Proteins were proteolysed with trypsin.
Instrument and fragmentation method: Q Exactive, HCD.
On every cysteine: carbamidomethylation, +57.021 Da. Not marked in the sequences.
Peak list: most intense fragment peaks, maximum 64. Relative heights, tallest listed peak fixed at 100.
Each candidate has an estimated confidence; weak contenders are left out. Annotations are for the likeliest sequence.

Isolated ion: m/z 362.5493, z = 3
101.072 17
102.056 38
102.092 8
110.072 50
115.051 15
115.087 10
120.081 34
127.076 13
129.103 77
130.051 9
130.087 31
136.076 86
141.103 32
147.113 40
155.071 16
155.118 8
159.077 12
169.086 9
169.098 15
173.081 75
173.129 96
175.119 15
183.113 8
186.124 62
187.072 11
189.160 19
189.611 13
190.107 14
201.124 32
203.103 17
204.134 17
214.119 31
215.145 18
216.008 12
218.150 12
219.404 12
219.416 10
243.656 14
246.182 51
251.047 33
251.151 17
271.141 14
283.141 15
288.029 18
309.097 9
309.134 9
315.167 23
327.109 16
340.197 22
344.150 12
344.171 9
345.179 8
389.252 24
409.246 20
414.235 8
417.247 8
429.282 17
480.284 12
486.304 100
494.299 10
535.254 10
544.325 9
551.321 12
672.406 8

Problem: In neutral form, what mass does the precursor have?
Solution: Result 1084.626 Da; calc: (m/z − 1.00728) × 3.

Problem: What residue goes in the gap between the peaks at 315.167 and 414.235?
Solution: The residue mass of valine (V) is 99.068, which matches the gap of 99.068.

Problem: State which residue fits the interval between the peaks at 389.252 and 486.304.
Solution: Gap of 97.052 observed, consistent with residue mass 97.053 for proline (P).

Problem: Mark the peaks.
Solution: y1 = 147.113 | y2 = 389.252 | y3 = 486.304 | y3++ = 243.656 | y5 = 672.406 | b2 = 201.124 | b3 = 315.167 | b4 = 414.235 | y1-H2O = 129.103 | y1-NH3 = 130.087 | b2-H2O = 183.113 | a2 = 173.129

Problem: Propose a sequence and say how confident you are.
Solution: TVNVSVPK[GG]K
Certainty: almost certain